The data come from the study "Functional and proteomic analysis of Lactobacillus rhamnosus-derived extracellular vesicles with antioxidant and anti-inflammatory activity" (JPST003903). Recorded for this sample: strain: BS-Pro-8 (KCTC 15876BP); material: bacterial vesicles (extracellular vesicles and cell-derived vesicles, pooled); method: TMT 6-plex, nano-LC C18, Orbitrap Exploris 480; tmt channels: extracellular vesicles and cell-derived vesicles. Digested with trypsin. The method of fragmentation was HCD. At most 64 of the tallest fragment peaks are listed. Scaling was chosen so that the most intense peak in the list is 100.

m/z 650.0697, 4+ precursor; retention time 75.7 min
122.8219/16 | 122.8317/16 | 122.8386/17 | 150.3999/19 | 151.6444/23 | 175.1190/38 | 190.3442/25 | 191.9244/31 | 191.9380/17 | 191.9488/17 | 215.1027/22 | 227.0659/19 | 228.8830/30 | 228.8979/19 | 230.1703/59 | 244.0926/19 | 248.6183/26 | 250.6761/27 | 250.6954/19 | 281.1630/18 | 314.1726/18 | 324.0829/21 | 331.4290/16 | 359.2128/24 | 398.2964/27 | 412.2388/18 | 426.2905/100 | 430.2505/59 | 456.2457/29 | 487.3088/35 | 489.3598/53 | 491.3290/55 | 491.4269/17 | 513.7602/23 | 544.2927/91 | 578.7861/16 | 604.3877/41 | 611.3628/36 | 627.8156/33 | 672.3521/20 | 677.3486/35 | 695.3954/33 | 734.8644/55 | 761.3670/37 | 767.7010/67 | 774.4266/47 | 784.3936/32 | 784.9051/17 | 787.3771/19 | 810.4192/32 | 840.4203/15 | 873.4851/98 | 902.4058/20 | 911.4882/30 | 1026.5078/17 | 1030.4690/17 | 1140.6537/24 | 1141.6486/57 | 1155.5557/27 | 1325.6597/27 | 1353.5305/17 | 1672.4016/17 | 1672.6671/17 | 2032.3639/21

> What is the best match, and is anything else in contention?
* (tmt)-EANQDDQVDVVEDHYSLVHR | 99%

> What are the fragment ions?
175.12: y(1) +R, 611.36: y(5), 774.43: y(6) +Y, 911.49: y(7) +H, 456.25: y(7)²⁺, 1026.51: y(8) +D, 513.76: y(8)²⁺, 1155.56: y(9) +E, 627.82: y(10)²⁺ +V, 677.35: y(11)²⁺ +V, 734.86: y(12)²⁺ +D, 784.39: y(13)²⁺ +V, 359.21: b(1) +(tmt)-E, 430.25: b(2) +A, 544.29: b(3) +N, 672.35: b(4) +Q, 787.38: b(5) +D, 902.41: b(6) +D, 1030.47: b(7) +Q, 412.24: b(2)-H2O, 314.17: VDV internal, 230.17: whole tag

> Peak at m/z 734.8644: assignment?
The identity of the m/z 734.8644 peak is y(12)²⁺: the last 12 residues (DVVEDHYSLVHR), charge 2+.

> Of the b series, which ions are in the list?
b1, b2, b3, b4, b5, b6 and b7.

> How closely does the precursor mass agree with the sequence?
Compared with the calculated m/z (650.0662), the error amounts to +5.4 ppm.

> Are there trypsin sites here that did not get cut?
None present.